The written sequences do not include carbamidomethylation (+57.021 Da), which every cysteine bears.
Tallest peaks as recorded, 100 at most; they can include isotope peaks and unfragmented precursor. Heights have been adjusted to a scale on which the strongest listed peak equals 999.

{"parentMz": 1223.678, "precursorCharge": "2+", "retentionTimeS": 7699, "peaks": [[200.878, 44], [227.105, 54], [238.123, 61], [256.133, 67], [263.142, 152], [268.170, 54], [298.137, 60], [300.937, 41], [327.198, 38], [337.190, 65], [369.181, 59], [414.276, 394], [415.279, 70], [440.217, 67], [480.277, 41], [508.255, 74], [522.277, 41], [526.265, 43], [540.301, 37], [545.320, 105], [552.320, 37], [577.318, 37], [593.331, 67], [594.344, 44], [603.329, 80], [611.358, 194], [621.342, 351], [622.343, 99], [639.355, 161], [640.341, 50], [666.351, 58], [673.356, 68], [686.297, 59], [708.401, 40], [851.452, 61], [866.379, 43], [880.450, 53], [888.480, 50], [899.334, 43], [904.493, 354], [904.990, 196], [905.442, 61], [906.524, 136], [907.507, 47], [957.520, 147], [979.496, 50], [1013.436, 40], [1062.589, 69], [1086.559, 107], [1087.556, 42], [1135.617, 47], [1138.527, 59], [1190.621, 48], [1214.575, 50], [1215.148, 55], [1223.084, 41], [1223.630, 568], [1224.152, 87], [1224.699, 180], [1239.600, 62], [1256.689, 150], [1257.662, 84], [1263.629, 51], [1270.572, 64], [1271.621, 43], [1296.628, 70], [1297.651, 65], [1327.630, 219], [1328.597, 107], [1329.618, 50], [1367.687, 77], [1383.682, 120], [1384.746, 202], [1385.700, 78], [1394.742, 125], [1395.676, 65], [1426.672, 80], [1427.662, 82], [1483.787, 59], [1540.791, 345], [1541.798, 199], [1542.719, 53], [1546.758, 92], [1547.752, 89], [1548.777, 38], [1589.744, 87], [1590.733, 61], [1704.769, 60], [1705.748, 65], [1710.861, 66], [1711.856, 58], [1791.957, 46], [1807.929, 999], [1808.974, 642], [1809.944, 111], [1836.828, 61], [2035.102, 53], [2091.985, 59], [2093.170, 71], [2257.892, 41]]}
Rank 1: GPTVGGGLPGIGVQGLEGNLQMPGIK (confidence 98%)
Molecular formula: C107H180N30O33S; Theoretical neutral mass: 2445.3050 Da; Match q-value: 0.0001; From protein: Neuroblast differentiation-associated protein AHNAK (AHNAK, Q09666); Protein positions: 5473-5498; Protein's organism: Homo sapiens
Assignments: {"238.123": "b3-H2O", "256.133": "b3", "337.190": "b4-H2O", "414.276": "y4", "415.279": "y4 isotope", "508.255": "b7-H2O", "526.265": "b7", "545.320": "y5", "552.320": "int(PGIGVQ)", "611.358": "a8", "621.342": "b8-H2O", "622.343": "b8-H2O isotope", "639.355": "b8", "888.480": "b11-H2O", "904.493": "y18^2", "904.990": "y18^2 isotope", "906.524": "b11", "957.520": "y9", "1062.589": "b13", "1086.559": "y10", "1087.556": "y10 isotope", "1215.148": "parent-NH3^2", "1256.689": "y12", "1367.687": "y13-NH3", "1384.746": "y13", "1483.787": "y14", "1540.791": "y15", "1541.798": "y15 isotope", "2035.102": "y21"}

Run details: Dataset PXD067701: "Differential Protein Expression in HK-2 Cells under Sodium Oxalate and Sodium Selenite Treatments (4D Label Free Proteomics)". Sampled organism(s): Homo sapiens. Sample conditions: strain: HK-2; material: cells; treatment: sodium oxalate. Peptides were produced with trypsin as the protease. Acquired on Q Exactive with HCD.